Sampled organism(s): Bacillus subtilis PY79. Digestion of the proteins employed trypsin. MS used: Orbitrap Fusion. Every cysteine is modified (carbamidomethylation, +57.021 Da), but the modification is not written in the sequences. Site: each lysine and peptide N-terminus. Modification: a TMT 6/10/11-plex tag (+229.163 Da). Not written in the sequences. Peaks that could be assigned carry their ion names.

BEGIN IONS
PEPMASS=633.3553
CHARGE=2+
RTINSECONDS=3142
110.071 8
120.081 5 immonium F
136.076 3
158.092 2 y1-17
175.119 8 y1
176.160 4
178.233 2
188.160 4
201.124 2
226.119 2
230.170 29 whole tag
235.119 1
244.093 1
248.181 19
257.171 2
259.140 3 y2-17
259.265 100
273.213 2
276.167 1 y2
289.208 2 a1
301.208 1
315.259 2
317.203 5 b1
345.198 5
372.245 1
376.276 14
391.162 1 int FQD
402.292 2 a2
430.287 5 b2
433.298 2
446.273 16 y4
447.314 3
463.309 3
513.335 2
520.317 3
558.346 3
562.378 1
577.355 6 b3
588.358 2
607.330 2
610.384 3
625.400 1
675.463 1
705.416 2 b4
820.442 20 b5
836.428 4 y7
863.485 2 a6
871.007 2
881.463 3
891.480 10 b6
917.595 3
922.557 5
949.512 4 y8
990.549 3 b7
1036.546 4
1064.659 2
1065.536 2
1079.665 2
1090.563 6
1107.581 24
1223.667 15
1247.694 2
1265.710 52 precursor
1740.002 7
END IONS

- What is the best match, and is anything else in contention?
  SLFQDAVTR, probability 99%

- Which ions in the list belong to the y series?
  y1, y2, y4, y7 and y8.